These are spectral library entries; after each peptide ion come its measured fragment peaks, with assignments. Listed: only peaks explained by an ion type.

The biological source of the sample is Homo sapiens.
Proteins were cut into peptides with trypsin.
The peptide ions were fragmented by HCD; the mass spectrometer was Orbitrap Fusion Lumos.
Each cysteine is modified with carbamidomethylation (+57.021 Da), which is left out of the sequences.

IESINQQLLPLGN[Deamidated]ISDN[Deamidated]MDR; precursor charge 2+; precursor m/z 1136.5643
175.119	30	y1
215.139	6	a2
243.135	9	b2
286.141	6	internal LGN[Deamidated]
312.157	15	b3-H2O
330.168	9	b3
371.167	11	internal NQQ
421.188	27	y3
484.255	9	internal INQQ
536.218	24	y4
738.272	7	y6
796.390	7	b7-NH3
813.402	5	b7
851.361	28	y7
1023.414	14	y9
1215.539	10	y11-H2O
1233.547	100	y11
1329.621	5	y12-NH3
1346.631	28	y12
1459.714	20	y13
1570.741	8	y14-NH3
1587.769	7	y14
1588.779	7	y14 isotope
1698.810	6	y15-NH3
1829.887	5	y16
Estimated confidence: 0.98

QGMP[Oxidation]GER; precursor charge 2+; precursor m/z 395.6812
101.071	6	a1
102.056	1	imm E
104.053	27	imm M
112.088	3	imm R-NH3
143.082	7	internal P[Oxidation]G-CO
157.109	1	y1-H2O
158.093	11	a2
159.077	2	internal GE-CO
168.078	41	b2-H2O
169.062	7	b2-NH3
171.077	19	internal P[Oxidation]G
175.120	36	y1
186.088	10	b2
187.072	3	internal GE
228.615	2	y4-H2O^2+
237.620	40	y4^2+
286.152	1	y2-H2O
287.137	3	y2-NH3
299.120	7	b3-H2O
300.120	9	internal P[Oxidation]GE
304.164	5	y2
344.159	5	y3-NH3
361.185	35	y3
386.676	15	precursor-H2O^2+
456.223	3	y4-H2O
457.207	25	y4-NH3
469.189	2	b5-H2O
474.233	100	y4
587.265	2	y5-H2O
605.274	14	y5
662.295	16	y6
Estimated confidence: 0.99